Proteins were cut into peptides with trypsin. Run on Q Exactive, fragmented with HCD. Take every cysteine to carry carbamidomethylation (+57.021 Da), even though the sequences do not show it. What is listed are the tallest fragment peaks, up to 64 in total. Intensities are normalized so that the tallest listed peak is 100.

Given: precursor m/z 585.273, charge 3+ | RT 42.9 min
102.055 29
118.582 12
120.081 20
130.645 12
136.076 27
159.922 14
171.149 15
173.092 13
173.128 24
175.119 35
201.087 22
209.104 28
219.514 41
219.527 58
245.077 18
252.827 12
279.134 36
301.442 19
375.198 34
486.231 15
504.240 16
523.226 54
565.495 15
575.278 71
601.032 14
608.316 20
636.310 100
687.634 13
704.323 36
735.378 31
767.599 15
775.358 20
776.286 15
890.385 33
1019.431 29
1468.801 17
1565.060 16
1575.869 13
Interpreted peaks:
175.12: y1 +R
375.20: y3 +AE
504.24: y4 +E
575.28: y5 +A
704.32: y6 +E
775.36: y7 +A
890.39: y8 +D
1019.43: y9 +E
209.10: b2 +AH
523.23: b5 +ADQ
636.31: b6 +L
735.38: b7 +V
486.23: y4-H2O
279.13: y5-H2O++
608.32: a6
173.09: internal AE-CO
201.09: internal AE
245.08: internal ED
102.06: imm(E)
Plausible peptides:
- AHADQLVEDAEAEAER, probability 99%
Chemical formula: C71H112N22O30
Theoretical neutral mass: 1752.7915 Da
Bond coverage: 11 of 15
Observed mass: 1752.797 Da
Stretches of unproven order: A1-H2, A3-Q5, A14-E15